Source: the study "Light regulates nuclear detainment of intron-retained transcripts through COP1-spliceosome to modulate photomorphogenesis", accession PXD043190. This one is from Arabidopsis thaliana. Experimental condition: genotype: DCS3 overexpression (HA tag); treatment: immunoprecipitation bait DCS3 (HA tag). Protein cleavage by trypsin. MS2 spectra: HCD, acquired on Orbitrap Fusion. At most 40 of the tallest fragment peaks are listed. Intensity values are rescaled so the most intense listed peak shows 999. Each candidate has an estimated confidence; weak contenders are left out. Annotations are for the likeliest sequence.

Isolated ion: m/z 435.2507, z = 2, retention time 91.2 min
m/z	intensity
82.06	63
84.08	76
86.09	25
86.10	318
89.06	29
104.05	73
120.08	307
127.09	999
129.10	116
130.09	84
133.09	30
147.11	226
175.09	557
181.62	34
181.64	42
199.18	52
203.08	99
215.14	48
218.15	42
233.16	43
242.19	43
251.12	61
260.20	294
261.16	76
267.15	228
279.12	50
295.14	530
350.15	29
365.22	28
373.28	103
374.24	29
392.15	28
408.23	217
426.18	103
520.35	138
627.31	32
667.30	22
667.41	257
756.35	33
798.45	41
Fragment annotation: y(1) +K (147.11), y(2) +I (260.20), y(3) +I (373.28), y(4) +F (520.35), y(5) +F (667.41), y(6) +M (798.45), b(2) +AM (203.08), b(3) +F (350.15), y(1)-H2O (129.10), y(1)-NH3 (130.09), y(2)-H2O (242.19), a(2) (175.09), int(FI-CO) (233.16), int(MF-CO) (251.12), int(FI) (261.16), int(FF-CO) (267.15), int(MF) (279.12), int(FF) (295.14), int(FII) (374.24), int(FFI) (408.23), int(MFF) (426.18), immonium K-NH3 (84.08), immonium L/I (86.10), immonium M (104.05), immonium F (120.08)
Peptide call: AMFFIIK
Probability correct: 0.99
Runners-up: -
PTMs: none; Chemical formula: C44H68N8O8S; Monoisotopic mass: 868.4881 Da; Matched intensity: 73%; Bonds covered: 6 of 6; Cleavage: one end was not made by the enzyme